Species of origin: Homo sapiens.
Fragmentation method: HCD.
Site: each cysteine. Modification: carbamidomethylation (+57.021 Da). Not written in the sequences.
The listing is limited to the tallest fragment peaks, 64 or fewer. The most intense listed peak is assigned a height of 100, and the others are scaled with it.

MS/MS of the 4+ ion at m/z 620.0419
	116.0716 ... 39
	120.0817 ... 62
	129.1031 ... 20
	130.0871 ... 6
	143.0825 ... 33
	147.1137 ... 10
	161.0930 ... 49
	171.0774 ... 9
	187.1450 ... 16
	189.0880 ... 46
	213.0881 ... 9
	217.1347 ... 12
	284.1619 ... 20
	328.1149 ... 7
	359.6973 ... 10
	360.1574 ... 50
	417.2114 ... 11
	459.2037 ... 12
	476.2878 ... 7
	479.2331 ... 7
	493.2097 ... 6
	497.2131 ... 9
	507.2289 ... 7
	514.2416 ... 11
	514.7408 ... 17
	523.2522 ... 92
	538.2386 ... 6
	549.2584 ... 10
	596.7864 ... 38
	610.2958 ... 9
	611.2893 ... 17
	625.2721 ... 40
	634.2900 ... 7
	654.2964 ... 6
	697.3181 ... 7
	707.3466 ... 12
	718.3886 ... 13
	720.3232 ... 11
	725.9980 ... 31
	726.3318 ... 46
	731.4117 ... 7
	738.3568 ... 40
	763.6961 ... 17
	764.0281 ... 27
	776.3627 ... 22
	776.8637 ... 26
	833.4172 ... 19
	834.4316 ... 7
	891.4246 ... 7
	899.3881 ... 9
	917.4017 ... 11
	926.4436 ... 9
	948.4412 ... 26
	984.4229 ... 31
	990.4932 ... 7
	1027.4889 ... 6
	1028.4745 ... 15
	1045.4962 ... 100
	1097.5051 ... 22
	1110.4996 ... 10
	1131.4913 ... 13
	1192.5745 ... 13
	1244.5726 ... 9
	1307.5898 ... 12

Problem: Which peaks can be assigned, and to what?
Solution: [(147.1137, "y1"), (476.2878, "y4"), (718.3886, "y6"), (359.6973, "y6(2+)"), (833.4172, "y7"), (417.2114, "y7(2+)"), (948.4412, "y8"), (1045.4962, "y9"), (523.2522, "y9(2+)"), (1192.5745, "y10"), (596.7864, "y10(2+)"), (1307.5898, "y11"), (654.2964, "y11(2+)"), (776.3627, "y13(2+)"), (725.9980, "y19(3+)"), (763.6961, "y20(3+)"), (189.0880, "b2"), (926.4436, "b9"), (129.1031, "y1-H2O"), (130.0871, "y1-NH3"), (1027.4889, "y9-H2O"), (1028.4745, "y9-NH3"), (514.2416, "y9-H2O(2+)"), (514.7408, "y9-NH3(2+)"), (171.0774, "b2-H2O"), (284.1619, "b3-H2O"), (634.2900, "b12-H2O(2+)"), (161.0930, "a2"), (213.0881, "internal PD"), (328.1149, "internal PDD"), (360.1574, "internal PFD"), (507.2289, "internal PFDF"), (120.0817, "Imm-F"), (726.3318, "y19(3+) 13C"), (764.0281, "y20(3+) 13C"), (776.8637, "y13(2+) 13C")]

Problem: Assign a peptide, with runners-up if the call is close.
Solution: STISNSHAQPFDFPDDNQNSKK, 0.99

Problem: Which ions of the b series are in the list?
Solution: b2 and b9.

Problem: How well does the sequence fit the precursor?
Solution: Referenced to the computed m/z of 620.0387, the error is +5.2 ppm.

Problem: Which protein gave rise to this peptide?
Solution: Gap junction alpha-1 protein (GJA1, P17302), residues 325 to 346.

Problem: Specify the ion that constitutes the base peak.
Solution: What appears at m/z 1045.4962 is y9, namely the last 9 residues (PDDNQNSKK), charge 1+.